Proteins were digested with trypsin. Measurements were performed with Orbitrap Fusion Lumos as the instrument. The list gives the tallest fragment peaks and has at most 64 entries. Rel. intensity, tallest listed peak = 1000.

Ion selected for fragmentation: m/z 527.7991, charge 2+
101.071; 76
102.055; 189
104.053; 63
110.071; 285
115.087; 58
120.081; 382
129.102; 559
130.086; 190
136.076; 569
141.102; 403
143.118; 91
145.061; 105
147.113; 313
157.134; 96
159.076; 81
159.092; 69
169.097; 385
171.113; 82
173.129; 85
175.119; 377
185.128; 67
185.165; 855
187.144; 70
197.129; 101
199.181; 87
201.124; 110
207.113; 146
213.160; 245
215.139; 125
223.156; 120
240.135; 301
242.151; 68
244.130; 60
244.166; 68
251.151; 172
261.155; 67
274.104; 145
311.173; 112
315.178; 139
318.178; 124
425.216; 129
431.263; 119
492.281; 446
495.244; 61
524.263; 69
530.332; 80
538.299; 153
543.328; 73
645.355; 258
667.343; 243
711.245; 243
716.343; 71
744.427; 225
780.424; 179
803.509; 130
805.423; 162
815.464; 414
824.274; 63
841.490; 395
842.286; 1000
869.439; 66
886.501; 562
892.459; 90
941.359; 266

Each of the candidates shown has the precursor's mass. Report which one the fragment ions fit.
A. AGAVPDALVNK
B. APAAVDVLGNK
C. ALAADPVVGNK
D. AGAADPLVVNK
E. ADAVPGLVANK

Select B (APAAVDVLGNK). The b and y ion matches total 3 for A, 13 for B, 5 for C, 3 for D and 4 for E.

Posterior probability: 99%
Labelled peaks: 147.113 [y1] | 261.155 [y2] | 318.178 [y3] | 431.263 [y4] | 530.332 [y5] | 645.355 [y6] | 744.427 [y7] | 815.464 [y8] | 886.501 [y9] | 492.281 [y10^2] | 169.097 [b2] | 240.135 [b3] | 311.173 [b4] | 129.102 [y1-H2O] | 130.086 [y1-NH3] | 244.130 [y2-NH3] | 141.102 [a2] | 242.151 [int(AAV)]